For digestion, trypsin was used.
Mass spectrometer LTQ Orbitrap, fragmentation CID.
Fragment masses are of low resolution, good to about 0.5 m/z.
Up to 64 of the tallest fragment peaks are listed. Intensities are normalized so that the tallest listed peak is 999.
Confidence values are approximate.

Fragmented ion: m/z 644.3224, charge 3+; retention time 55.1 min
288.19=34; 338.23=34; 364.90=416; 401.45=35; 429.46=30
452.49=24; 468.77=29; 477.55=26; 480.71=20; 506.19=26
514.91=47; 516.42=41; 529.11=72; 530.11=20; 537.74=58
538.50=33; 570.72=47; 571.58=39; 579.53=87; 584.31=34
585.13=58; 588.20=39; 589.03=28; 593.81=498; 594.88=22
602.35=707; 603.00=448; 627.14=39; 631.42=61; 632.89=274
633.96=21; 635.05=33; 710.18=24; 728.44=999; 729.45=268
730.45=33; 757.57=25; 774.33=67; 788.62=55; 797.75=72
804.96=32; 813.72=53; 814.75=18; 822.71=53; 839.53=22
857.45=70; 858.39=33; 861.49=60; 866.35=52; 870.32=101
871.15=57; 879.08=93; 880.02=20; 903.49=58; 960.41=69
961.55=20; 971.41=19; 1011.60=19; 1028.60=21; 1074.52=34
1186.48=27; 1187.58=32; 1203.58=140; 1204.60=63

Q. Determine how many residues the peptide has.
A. Peptide length = 17 residues.

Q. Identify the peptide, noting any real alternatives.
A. {"SIHPPLEEGNEPDDLIR": 0.99}

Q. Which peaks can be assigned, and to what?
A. 728.44 y6; 602.35 b11++; 364.90 y6++; 729.45 y6 13C; 1203.58 b11; 870.32 b16-H2O++ or b16-NH3++; 879.08 b16++; 579.53 y10++; 857.45 y7; 960.41 b9; 774.33 b7; 1204.60 b11 13C; 631.42 y5; 903.49 b8; 537.74 b10++; 514.91 y9++; 516.42 y4; 401.45 y3; 1074.52 b10; 288.19 y2; 338.23 b3; 858.39 y7 13C; 839.53 y7-H2O; 1028.60 y9; 961.55 b9 13C; 971.41 y8

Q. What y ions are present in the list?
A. y2, y3, y4, y5, y6, y7, y8, y9 and y10.